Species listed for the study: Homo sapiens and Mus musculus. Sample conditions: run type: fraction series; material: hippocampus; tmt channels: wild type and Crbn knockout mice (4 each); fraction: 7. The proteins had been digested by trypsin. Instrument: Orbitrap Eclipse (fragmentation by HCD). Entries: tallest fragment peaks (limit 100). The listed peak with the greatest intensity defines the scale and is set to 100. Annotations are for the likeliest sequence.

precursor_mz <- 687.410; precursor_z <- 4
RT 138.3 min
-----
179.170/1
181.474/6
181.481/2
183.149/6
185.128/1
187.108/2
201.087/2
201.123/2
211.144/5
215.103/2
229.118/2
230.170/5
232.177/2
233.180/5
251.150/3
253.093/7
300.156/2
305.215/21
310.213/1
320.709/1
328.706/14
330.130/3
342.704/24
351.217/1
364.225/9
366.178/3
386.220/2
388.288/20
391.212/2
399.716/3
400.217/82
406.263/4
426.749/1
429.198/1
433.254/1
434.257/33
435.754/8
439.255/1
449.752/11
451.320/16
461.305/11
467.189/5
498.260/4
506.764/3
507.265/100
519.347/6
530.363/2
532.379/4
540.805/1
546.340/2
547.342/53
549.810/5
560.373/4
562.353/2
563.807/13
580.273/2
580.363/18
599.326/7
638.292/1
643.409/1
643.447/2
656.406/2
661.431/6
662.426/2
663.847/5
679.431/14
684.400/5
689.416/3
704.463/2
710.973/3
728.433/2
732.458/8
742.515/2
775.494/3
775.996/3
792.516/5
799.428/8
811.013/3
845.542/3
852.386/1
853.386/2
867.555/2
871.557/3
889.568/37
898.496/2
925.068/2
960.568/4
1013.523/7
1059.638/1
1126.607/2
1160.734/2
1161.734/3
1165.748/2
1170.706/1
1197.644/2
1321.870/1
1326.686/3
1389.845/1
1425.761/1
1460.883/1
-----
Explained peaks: y1 +K[+304.2071] (451.320), y2 +E (580.363), y3 +V (679.431), y4 +L (792.516), y5 +P (889.568), y6 +K[+304.2071] (1321.870), y7++ +V (710.973), y8++ +E (775.494), y9++ +A (811.013), y10++ +L (867.555), y11++ +D (925.068), b1 +[+304.2071]-E (434.257), b2 +L (547.342), b3 +H (684.400), b3++ (342.704), b4 +D (799.428), b4++ (400.217), b5 +V (898.496), b5++ (449.752), b6 +D (1013.523), b6++ (507.265), b7 +L (1126.607), b7++ (563.807), b8 +A (1197.644), b8++ (599.326), b9 +E (1326.686), b9++ (663.847), b10 +V (1425.761), y2-H2O (562.353), y5-H2O (871.557), b4-H2O++ (391.212), b6-H2O++ (498.260), a1 (406.263), a2 (519.347), a3 (656.406), int. PL-CO (183.149), int. LA (185.128), int. DV-CO (187.108), int. AE (201.087), int. DL-CO (201.123), int. PL (211.144), int. DV (215.103), int. DL (229.118), int. LH (251.150), int. HD (253.093), int. DLA (300.156), int. PLV (310.213), int. DVD (330.130), int. LHD (366.178), int. DLAE (429.198), int. PLVE (439.255), int. HDVD (467.189), int. K[+304.2071]P (530.363), int. VK[+304.2071] (532.379), int. K[+304.2071]PL (643.447), int. AEVK[+304.2071] (732.458), int. VK[+304.2071]PL (742.515), tag ion (305.215), y8++ isotope (775.996)
Proposed peptide: [+304.2071]-ELHDVDLAEVK[+304.2071]PLVEK[+304.2071]
Match confidence: 99%
Modifications: a TMTpro tag on the N-terminus, a TMTpro tag on K11 and a TMTpro tag on K16
Share of listed intensity explained: 79%
From protein: Protein NDRG1 (Ndrg1, Q62433)
Position in protein: 4-19
Protein's organism: Mus musculus